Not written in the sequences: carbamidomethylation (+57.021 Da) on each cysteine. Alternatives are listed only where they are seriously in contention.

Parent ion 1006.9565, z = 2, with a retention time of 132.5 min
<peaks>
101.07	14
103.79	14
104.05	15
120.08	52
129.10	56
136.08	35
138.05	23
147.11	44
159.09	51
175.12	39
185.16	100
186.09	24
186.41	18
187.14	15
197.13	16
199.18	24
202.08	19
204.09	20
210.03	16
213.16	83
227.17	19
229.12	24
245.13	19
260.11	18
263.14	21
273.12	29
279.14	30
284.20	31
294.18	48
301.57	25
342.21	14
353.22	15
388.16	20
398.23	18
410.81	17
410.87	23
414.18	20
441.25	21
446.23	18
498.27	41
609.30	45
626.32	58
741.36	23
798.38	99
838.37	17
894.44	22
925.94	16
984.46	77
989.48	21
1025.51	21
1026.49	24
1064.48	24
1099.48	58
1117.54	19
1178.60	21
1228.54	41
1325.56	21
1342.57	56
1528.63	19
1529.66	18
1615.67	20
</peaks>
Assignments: 147.11 -> y1, 294.18 -> y2, 441.25 -> y3, 498.27 -> y4, 626.32 -> y5, 741.36 -> y6, 798.38 -> y7, 984.46 -> y8, 1099.48 -> y9, 1228.54 -> y10, 1342.57 -> y11, 1528.63 -> y12, 1615.67 -> y13, 213.16 -> b2, 284.20 -> b3, 398.23 -> b4, 129.10 -> y1-H2O, 609.30 -> y5-NH3, 1325.56 -> y11-NH3, 185.16 -> a2, 186.09 -> internal-AN, 202.08 -> internal-NS, 273.12 -> internal-ANS, 388.16 -> internal-NSW, 101.07 -> imm Q, 120.08 -> imm F, 159.09 -> imm W
Best match: LVANSWNEDWGDQGFFK
Probability correct: 99%
Other contenders: none
Modified residues: none
Chemical formula: C93H125N23O28
Error: -4.0 ppm
Explained intensity: 62%
Bond coverage: 15 of 16
Measured neutral mass: 2011.898 Da
Peptide ends: one end was not made by the enzyme
Stretches of unproven order: L1-V2

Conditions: Sample from Dreissena rostriformis bugensis. The sample: material: digestive gland. Enzymatic digestion was performed using trypsin. The mass spectrometer was Q Exactive HF-X.